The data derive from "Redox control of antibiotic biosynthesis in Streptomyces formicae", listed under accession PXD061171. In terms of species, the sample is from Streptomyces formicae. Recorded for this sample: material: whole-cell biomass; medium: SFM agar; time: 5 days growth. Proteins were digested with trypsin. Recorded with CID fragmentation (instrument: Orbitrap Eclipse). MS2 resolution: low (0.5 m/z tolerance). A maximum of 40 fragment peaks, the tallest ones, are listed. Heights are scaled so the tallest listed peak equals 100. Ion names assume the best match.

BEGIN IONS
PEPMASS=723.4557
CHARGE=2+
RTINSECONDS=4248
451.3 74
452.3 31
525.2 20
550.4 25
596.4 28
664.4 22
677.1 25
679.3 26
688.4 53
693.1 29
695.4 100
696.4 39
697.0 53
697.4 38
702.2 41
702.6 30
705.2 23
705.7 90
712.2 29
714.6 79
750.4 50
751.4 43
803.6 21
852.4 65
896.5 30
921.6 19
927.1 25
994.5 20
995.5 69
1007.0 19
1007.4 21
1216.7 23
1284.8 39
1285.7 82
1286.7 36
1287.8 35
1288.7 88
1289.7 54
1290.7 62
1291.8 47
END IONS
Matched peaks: 451.3 -> y1 +K(tmtpro); 550.4 -> y2 +V; 994.5 -> y6; 712.2 -> b3 +(tmtpro)-M(ox)IF; 896.5 -> b5 +IA; 995.5 -> b6 +V; 714.6 -> parent-H2O++
Leading candidate: (tmtpro)-M(ox)IFIAVK(tmtpro) (0.90)
Formula: C56[13C]14H118N10[15N]4O15S | Precursor error: -0.3 ppm | Bonds covered: 4 of 6 | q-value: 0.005 | From protein: Antibiotic biosynthesis monooxygenase (KY5_4705, A0A291QE38) | Protein's organism: Streptomyces formicae | Order not shown by the fragments: I2-F3, I4-A5